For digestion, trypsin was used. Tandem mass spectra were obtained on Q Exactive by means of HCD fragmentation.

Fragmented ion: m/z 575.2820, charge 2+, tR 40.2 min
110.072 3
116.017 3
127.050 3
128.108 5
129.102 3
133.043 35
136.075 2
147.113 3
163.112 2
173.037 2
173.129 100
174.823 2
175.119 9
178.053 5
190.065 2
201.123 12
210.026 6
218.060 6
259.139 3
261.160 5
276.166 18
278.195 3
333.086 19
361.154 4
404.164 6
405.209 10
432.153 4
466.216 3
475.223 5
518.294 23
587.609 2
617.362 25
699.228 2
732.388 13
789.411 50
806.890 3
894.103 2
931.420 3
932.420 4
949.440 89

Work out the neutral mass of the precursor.
Applying (m/z − 1.00728) × 2 yields 1148.549 Da.

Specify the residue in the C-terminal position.
Residue: arginine (R).

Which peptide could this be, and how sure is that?
#1 SIC(cam)GDVLETR (confidence 99%)

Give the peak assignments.
133.043,immonium C(cam)
173.129,a2
175.119,y1
190.065,internal C(cam)G-CO
201.123,b2
218.060,internal C(cam)G
259.139,y2-NH3
276.166,y2
333.086,internal C(cam)GD
361.154,b3
405.209,y3
432.153,internal C(cam)GDV
466.216,y8-H2O^2+
475.223,y8^2+
518.294,y4
617.362,y5
732.388,y6
789.411,y7
932.420,y8-NH3
949.440,y8

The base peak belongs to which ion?
You are looking at a2 at m/z 173.129, which corresponds to the first 2 residues (SI), charge 1+, minus CO.

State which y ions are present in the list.
y1, y2, y3, y4, y5, y6, y7 and y8.